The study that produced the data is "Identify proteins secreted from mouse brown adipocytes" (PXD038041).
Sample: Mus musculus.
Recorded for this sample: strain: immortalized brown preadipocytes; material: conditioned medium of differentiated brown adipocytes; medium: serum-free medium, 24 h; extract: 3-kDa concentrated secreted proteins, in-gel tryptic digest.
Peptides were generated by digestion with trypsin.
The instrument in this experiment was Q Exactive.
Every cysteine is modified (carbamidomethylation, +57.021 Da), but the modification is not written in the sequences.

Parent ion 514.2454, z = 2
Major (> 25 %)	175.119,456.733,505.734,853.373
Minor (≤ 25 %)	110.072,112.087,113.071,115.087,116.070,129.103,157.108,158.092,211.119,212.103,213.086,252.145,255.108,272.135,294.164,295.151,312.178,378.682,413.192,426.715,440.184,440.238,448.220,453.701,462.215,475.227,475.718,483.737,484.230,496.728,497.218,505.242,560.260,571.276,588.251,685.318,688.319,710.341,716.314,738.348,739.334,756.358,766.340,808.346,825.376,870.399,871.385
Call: DRANMQHR (confidence 99%)
Error: -1.5 ppm; Cleavages seen: 7 of 7; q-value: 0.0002; Species: Mus musculus; Precursor neutral mass: 1026.476 Da; Order not fixed by the main ion series: none
Peak assignments: H immonium 110.072, R-NH3 immonium 112.087, y1-H2O+ 157.108, y1-NH3+ 158.092, y1+ 175.119, b2-NH3+ 255.108, b2+ 272.135, y2-NH3+ 295.151, y2+ 312.178, y6++ 378.682, b4-NH3+ 440.184, y3+ 440.238, y7-NH3++ 448.220, y7++ 456.733, p-H2O++ 505.242, p-NH3++ 505.734, a5+ 560.260, y4+ 571.276, b5+ 588.251, y5+ 685.318, a6+ 688.319, b6+ 716.314, y6-NH3+ 739.334, y6+ 756.358, a7+ 825.376, b7+ 853.373